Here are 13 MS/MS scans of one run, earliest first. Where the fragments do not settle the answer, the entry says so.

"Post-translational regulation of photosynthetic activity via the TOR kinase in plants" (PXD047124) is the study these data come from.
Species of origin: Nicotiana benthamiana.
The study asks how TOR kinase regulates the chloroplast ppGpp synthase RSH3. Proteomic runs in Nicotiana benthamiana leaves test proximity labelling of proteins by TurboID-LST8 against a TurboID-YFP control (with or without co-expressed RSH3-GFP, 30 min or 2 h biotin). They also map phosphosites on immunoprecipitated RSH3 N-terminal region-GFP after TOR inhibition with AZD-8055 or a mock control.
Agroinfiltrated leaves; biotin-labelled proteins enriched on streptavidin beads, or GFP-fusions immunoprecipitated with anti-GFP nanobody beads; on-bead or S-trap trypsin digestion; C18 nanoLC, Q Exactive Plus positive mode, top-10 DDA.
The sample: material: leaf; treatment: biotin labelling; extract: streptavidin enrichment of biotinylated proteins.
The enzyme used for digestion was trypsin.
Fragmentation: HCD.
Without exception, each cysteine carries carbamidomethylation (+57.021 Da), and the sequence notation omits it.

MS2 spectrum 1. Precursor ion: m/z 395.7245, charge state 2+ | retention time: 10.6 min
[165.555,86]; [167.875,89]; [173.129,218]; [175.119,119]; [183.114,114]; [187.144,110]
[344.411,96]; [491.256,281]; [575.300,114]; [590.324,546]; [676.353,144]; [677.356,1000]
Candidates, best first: {"ISVTQSR": 0.99}
Elemental formula: C32H59N11O12; Bonds covered: 4 of 6; Measured neutral mass: 789.434 Da; Stretches of unproven order: T4-S6
Assigned peaks:
[165.555,86] ?; [167.875,89] ?; [173.129,218] a2; [175.119,119] y1; [183.114,114] b2-H2O; [187.144,110] ?
[344.411,96] ?; [491.256,281] y4; [575.300,114] ?; [590.324,546] y5; [676.353,144] ?; [677.356,1000] y6

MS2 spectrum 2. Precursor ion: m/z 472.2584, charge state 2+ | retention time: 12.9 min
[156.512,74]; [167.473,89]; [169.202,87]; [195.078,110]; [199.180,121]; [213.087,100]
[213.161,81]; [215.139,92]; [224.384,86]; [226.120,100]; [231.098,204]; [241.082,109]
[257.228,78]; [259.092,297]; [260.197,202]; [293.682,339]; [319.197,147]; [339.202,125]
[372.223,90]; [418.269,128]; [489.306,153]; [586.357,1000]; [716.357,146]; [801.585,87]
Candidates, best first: {"EEVPAVATK": 0.99}
Elemental formula: C41H70N10O15; Bonds covered: 5 of 8; Measured neutral mass: 942.502 Da; Stretches of unproven order: A7-K9
Assigned peaks:
[156.512,74] ?; [167.473,89] ?; [169.202,87] ?; [195.078,110] ?; [199.180,121] ?; [213.087,100] ?
[213.161,81] ?; [215.139,92] ?; [224.384,86] ?; [226.120,100] ?; [231.098,204] a2; [241.082,109] b2-H2O
[257.228,78] ?; [259.092,297] b2; [260.197,202] ?; [293.682,339] y6++; [319.197,147] y3; [339.202,125] internal-PAVA
[372.223,90] ?; [418.269,128] y4; [489.306,153] y5; [586.357,1000] y6; [716.357,146] ?; [801.585,87] ?

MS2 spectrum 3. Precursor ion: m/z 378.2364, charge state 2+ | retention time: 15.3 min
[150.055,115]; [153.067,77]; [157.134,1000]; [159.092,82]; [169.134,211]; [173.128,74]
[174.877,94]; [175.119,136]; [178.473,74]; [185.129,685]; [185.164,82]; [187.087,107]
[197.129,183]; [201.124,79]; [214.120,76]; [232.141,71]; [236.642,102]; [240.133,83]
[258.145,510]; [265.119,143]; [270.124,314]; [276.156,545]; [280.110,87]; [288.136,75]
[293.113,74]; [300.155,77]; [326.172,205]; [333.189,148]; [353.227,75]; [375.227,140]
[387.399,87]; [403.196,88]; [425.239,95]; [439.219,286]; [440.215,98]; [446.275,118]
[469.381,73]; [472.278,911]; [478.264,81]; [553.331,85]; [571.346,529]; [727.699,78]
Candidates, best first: {"ALVPVEK": 0.90}
Elemental formula: C35H62N8O10; Bonds covered: 4 of 6; Measured neutral mass: 754.458 Da; Stretches of unproven order: A1-L2, E6-K7
Assigned peaks:
[150.055,115] ?; [153.067,77] ?; [157.134,1000] a2; [159.092,82] ?; [169.134,211] internal-VP-CO; [173.128,74] ?
[174.877,94] ?; [175.119,136] ?; [178.473,74] ?; [185.129,685] b2; [185.164,82] ?; [187.087,107] ?
[197.129,183] internal-VP; [201.124,79] ?; [214.120,76] ?; [232.141,71] ?; [236.642,102] y4++; [240.133,83] ?
[258.145,510] y2-H2O; [265.119,143] ?; [270.124,314] ?; [276.156,545] y2; [280.110,87] ?; [288.136,75] ?
[293.113,74] ?; [300.155,77] ?; [326.172,205] internal-PVE; [333.189,148] ?; [353.227,75] ?; [375.227,140] y3
[387.399,87] ?; [403.196,88] ?; [425.239,95] internal-VPVE; [439.219,286] ?; [440.215,98] ?; [446.275,118] ?
[469.381,73] ?; [472.278,911] y4; [478.264,81] ?; [553.331,85] y5-H2O; [571.346,529] y5; [727.699,78] ?

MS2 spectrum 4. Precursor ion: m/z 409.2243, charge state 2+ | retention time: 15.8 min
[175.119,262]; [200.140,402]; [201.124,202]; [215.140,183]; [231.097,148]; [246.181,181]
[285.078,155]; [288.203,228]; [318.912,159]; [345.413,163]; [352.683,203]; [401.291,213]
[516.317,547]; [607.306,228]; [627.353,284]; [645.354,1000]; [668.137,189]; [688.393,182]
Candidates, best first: {"ATEDLLR": 0.90, "ATEDILR": 0.05}
I/L variants: identical fragment masses.
Elemental formula: C34H60N10O13; Bonds covered: 5 of 6; Measured neutral mass: 816.434 Da; Stretches of unproven order: A1-T2
Assigned peaks for the first candidate:
[175.119,262] y1; [200.140,402] ?; [201.124,202] ?; [215.140,183] ?; [231.097,148] internal-TE; [246.181,181] ?
[285.078,155] ?; [288.203,228] y2; [318.912,159] ?; [345.413,163] ?; [352.683,203] ?; [401.291,213] y3
[516.317,547] y4; [607.306,228] ?; [627.353,284] y5-H2O; [645.354,1000] y5; [668.137,189] ?; [688.393,182] ?

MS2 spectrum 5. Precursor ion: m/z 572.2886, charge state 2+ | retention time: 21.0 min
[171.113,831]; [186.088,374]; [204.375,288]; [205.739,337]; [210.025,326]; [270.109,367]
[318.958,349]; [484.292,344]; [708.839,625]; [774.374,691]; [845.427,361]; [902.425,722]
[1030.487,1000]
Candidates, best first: {"IGAGAYSDVYK": 0.90}
Elemental formula: C52H78N12O17; Bonds covered: 4 of 10; Measured neutral mass: 1142.563 Da; Stretches of unproven order: G4-A5, Y6-K11
Assigned peaks:
[171.113,831] b2; [186.088,374] internal-GAG; [204.375,288] ?; [205.739,337] ?; [210.025,326] ?; [270.109,367] ?
[318.958,349] ?; [484.292,344] ?; [708.839,625] ?; [774.374,691] y6; [845.427,361] ?; [902.425,722] y8
[1030.487,1000] y10

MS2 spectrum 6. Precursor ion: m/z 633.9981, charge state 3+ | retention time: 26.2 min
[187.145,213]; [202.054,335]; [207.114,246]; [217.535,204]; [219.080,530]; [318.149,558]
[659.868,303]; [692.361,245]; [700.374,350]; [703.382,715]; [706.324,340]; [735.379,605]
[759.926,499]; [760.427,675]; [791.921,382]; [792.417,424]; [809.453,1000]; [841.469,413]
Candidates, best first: {"AM(+15.99)VLSGQM(+15.99)PVESLPRPR": 0.60, "other": 0.40}
Measured neutral mass: 1898.972 Da
Assigned peaks:
[187.145,213] ?; [202.054,335] ?; [207.114,246] ?; [217.535,204] ?; [219.080,530] b2; [318.149,558] b3
[659.868,303] ?; [692.361,245] ?; [700.374,350] ?; [703.382,715] y13-CH4SO++; [706.324,340] ?; [735.379,605] y13++
[759.926,499] y14-CH4SO++; [760.427,675] y14-CH4SO++ isotope; [791.921,382] y14++; [792.417,424] y14++ isotope; [809.453,1000] y15-CH4SO++; [841.469,413] y15++

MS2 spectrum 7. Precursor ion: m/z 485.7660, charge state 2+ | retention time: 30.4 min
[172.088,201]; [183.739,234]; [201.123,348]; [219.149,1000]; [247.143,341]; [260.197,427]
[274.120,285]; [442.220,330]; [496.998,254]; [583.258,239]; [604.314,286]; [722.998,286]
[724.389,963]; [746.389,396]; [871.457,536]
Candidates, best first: {"VFTFSELK": 0.90}
Elemental formula: C47H71N9O13; Bonds covered: 3 of 7; Measured neutral mass: 969.517 Da; Stretches of unproven order: T3-E6, L7-K8
Assigned peaks:
[172.088,201] ?; [183.739,234] ?; [201.123,348] ?; [219.149,1000] a2; [247.143,341] b2; [260.197,427] y2
[274.120,285] ?; [442.220,330] ?; [496.998,254] ?; [583.258,239] ?; [604.314,286] ?; [722.998,286] ?
[724.389,963] y6; [746.389,396] ?; [871.457,536] y7

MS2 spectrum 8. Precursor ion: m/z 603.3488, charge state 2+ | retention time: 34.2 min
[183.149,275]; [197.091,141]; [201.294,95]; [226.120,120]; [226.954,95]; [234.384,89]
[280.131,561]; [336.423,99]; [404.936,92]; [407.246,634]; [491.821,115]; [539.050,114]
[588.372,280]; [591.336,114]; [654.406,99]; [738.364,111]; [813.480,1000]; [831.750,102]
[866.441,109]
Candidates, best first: {"(-17.03)-QAPLPQSAGLLK": 0.90}
Elemental formula: C55H92N14O16; Bonds covered: 3 of 11; Measured neutral mass: 1204.683 Da; Stretches of unproven order: Q1-P3, P5-Q6, S7-K12
Assigned peaks:
[183.149,275] ?; [197.091,141] ?; [201.294,95] ?; [226.120,120] internal-PQ; [226.954,95] ?; [234.384,89] ?
[280.131,561] b3; [336.423,99] ?; [404.936,92] ?; [407.246,634] y8++; [491.821,115] ?; [539.050,114] ?
[588.372,280] y6; [591.336,114] ?; [654.406,99] ?; [738.364,111] ?; [813.480,1000] y8; [831.750,102] ?
[866.441,109] ?

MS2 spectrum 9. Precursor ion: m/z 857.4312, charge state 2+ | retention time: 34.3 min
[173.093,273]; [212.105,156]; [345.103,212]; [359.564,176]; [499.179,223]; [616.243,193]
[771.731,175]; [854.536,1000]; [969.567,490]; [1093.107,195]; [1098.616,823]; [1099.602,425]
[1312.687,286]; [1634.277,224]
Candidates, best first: {"TAGGDDVEDPELALLAK": 0.90}
Elemental formula: C73H120N18O29; Bonds covered: 5 of 16; Measured neutral mass: 1712.848 Da; Stretches of unproven order: T1-A2, G3-D5, D6-V7, P10-K17
Assigned peaks:
[173.093,273] b2; [212.105,156] b3-H2O; [345.103,212] internal-GGDD; [359.564,176] ?; [499.179,223] b6-H2O; [616.243,193] ?
[771.731,175] ?; [854.536,1000] y8; [969.567,490] y9; [1093.107,195] ?; [1098.616,823] y10; [1099.602,425] ?
[1312.687,286] y12; [1634.277,224] ?

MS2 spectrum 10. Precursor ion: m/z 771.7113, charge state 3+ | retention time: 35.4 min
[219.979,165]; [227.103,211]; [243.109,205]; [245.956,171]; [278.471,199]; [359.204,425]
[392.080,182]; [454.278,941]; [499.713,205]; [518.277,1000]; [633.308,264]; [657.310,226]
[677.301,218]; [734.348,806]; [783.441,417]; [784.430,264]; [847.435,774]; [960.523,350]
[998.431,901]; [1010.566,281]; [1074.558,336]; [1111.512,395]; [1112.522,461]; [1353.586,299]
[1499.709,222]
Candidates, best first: {"(-17.03)-QAKAM(+15.99)QDPEIQNILTDPVM(+15.99)R": 0.90}
Elemental formula: C97H161N27O34S2; Bonds covered: 9 of 19; Measured neutral mass: 2312.112 Da; Stretches of unproven order: Q1-Q6, D7-E9, P17-R20
Assigned peaks:
[219.979,165] ?; [227.103,211] internal-PE; [243.109,205] internal-QN; [245.956,171] ?; [278.471,199] ?; [359.204,425] ?
[392.080,182] ?; [454.278,941] y4-CH4SO; [499.713,205] b9++; [518.277,1000] y4; [633.308,264] y5; [657.310,226] b6
[677.301,218] b12++; [734.348,806] y6; [783.441,417] y7-CH4SO; [784.430,264] ?; [847.435,774] y7; [960.523,350] y8
[998.431,901] b9; [1010.566,281] y9-CH4SO; [1074.558,336] y9; [1111.512,395] b10; [1112.522,461] b10 isotope; [1353.586,299] b12
[1499.709,222] ?

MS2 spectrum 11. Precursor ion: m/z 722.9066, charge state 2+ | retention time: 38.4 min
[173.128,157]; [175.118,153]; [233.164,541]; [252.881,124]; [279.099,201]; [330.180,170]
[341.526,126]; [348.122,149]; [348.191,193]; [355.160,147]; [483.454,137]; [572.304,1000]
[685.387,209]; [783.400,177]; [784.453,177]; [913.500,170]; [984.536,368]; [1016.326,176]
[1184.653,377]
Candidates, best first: {"FISLAEVIPEQAK": 0.99}
Elemental formula: C67H109N15O20; Bonds covered: 7 of 12; Measured neutral mass: 1443.799 Da; Stretches of unproven order: F1-I2, P9-K13
Assigned peaks:
[173.128,157] ?; [175.118,153] ?; [233.164,541] a2; [252.881,124] ?; [279.099,201] ?; [330.180,170] b3-H2O
[341.526,126] ?; [348.122,149] ?; [348.191,193] b3; [355.160,147] internal-PEQ; [483.454,137] ?; [572.304,1000] y5
[685.387,209] y6; [783.400,177] ?; [784.453,177] y7; [913.500,170] y8; [984.536,368] y9; [1016.326,176] ?
[1184.653,377] y11

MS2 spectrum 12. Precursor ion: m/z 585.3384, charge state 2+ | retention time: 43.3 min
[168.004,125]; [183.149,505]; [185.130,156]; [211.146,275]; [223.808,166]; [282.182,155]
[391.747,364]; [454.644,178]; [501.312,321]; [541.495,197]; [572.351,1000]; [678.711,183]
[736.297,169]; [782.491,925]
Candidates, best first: {"(-17.03)-QYIPIAGGVLR": 0.90}
Elemental formula: C55H88N14O14; Bonds covered: 3 of 10; Measured neutral mass: 1168.662 Da; Stretches of unproven order: Q1-I3, P4-I5, G7-R11
Assigned peaks:
[168.004,125] ?; [183.149,505] internal-IP-CO; [185.130,156] internal-IA; [211.146,275] internal-IP; [223.808,166] ?; [282.182,155] internal-PIA
[391.747,364] y8++; [454.644,178] ?; [501.312,321] y5; [541.495,197] ?; [572.351,1000] y6; [678.711,183] ?
[736.297,169] ?; [782.491,925] y8

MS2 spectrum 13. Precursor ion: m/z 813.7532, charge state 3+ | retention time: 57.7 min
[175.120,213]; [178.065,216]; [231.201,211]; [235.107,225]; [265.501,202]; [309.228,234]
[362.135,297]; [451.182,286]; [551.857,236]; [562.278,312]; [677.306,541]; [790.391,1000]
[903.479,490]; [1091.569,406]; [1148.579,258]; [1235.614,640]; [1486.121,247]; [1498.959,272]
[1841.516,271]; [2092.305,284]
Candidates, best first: {"DTYALETAILLSGSTILDQCVR": 0.90}
Elemental formula: C105H175N27O37S; Bonds covered: 9 of 21; Measured neutral mass: 2438.238 Da; Stretches of unproven order: D1-A4, L5-L10, G13-T15, Q19-V21
Assigned peaks:
[175.120,213] y1; [178.065,216] ?; [231.201,211] ?; [235.107,225] internal-YA; [265.501,202] ?; [309.228,234] ?
[362.135,297] b3-H2O; [451.182,286] b4; [551.857,236] ?; [562.278,312] y4; [677.306,541] y5; [790.391,1000] y6
[903.479,490] y7; [1091.569,406] b10; [1148.579,258] y10; [1235.614,640] y11; [1486.121,247] ?; [1498.959,272] ?
[1841.516,271] ?; [2092.305,284] ?